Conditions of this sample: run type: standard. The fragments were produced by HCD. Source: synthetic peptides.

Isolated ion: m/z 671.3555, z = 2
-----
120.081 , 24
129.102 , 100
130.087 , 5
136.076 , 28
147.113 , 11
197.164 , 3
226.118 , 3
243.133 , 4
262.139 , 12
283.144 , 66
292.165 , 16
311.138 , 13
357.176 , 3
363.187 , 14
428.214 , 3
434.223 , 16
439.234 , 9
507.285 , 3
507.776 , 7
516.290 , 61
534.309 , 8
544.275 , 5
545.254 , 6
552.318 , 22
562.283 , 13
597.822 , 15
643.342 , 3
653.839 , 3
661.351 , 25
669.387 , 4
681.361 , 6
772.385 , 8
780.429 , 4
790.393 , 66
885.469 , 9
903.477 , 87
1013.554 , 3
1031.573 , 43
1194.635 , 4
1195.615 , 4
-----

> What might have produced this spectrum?
FYKIEVQATDK
Confidence in the match: 0.99

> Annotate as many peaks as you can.
120.081 = immonium F; 129.102 = y1-H2O; 130.087 = y1-NH3; 136.076 = immonium Y; 147.113 = y1; 243.133 = int. IE; 262.139 = y2; 283.144 = a2; 292.165 = int. YK; 311.138 = b2; 357.176 = int. EVQ; 363.187 = y3; 428.214 = int. EVQA; 434.223 = y4; 439.234 = b3; 507.285 = y9-H2O^2; 507.776 = y9-NH3^2; 516.290 = y9^2; 534.309 = b4-H2O; 544.275 = y5-H2O; 545.254 = y5-NH3; 552.318 = b4; 562.283 = y5; 597.822 = y10^2; 643.342 = y6-H2O; 661.351 = y6; 681.361 = b5; 772.385 = y7-H2O; 780.429 = b6; 790.393 = y7; 885.469 = y8-H2O; 903.477 = y8; 1013.554 = y9-H2O; 1031.573 = y9; 1194.635 = y10

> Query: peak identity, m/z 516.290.
m/z 516.290, ion y9^2, the last 9 residues (KIEVQATDK), charge 2+.

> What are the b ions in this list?
b2, b3, b4, b5 and b6.